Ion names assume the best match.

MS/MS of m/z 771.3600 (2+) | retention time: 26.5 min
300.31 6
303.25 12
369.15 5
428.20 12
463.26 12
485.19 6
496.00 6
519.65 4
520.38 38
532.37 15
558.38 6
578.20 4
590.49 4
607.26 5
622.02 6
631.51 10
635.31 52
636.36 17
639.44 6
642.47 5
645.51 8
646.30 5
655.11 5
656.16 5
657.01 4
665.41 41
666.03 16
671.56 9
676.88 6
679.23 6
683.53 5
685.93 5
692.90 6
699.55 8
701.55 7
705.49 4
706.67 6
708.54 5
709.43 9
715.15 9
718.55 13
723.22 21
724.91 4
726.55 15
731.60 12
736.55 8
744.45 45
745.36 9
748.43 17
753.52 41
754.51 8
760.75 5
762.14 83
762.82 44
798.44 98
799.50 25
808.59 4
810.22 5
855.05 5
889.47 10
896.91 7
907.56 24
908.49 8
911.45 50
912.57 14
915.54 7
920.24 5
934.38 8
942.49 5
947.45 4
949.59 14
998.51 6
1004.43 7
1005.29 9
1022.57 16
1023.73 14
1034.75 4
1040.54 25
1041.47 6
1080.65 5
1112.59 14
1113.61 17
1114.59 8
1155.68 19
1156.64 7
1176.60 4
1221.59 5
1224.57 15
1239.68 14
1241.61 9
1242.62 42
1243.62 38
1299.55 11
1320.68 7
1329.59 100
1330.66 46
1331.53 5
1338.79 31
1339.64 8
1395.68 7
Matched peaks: 303.25 y3 +VGK | 463.26 y4 +C[+57.0215] | 520.38 y5 +G | 635.31 y6 +D | 798.44 y7 +Y | 911.45 y8 +L | 1040.54 y9 +E | 1155.68 y10 +D | 1242.62 y11 +S | 622.02 y11^2 | 1329.59 y12 +S | 665.41 y12^2 | 715.15 y13^2 +V | 300.31 b3 +LVS | 631.51 b6 +SDE | 744.45 b7 +L | 907.56 b8 +Y | 1022.57 b9 +D | 1239.68 b11 +GC[+57.0215] | 1338.79 b12 +V | 1395.68 b13 +G | 1224.57 y11-H2O | 726.55 b7-H2O | 889.47 b8-H2O | 1221.59 b11-H2O | 1320.68 b12-H2O | 762.14 parent-H2O^2 | 636.36 y6 M+1 | 745.36 b7 M+1 | 799.50 y7 M+1 | 908.49 b8 M+1 | 912.57 y8 M+1 | 1041.47 y9 M+1 | 1156.64 y10 M+1 | 1243.62 y11 M+1 | 1330.66 y12 M+1 | 1339.64 b12 M+1
Rank 1: LVSSDELYDGC[+57.0215]VGK [secure]
Chemical formula: C65H104N16O25S | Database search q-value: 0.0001 | Neutral mass: 1540.705 Da | Residues whose order the peaks leave open: none

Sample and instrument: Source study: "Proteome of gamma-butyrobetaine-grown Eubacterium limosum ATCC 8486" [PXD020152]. The sample material stems from Eubacterium limosum. Recorded for this sample: strain: ATCC 8486; genome: CP019962.1; material: cells; treatment: gamma-butyrobetaine as growth substrate; dose: 50 mM; medium: defined anaerobic low salt medium. Protein cleavage by trypsin. Tandem mass spectra were obtained on Orbitrap Fusion. Fragment masses are of low resolution, good to about 0.5 m/z.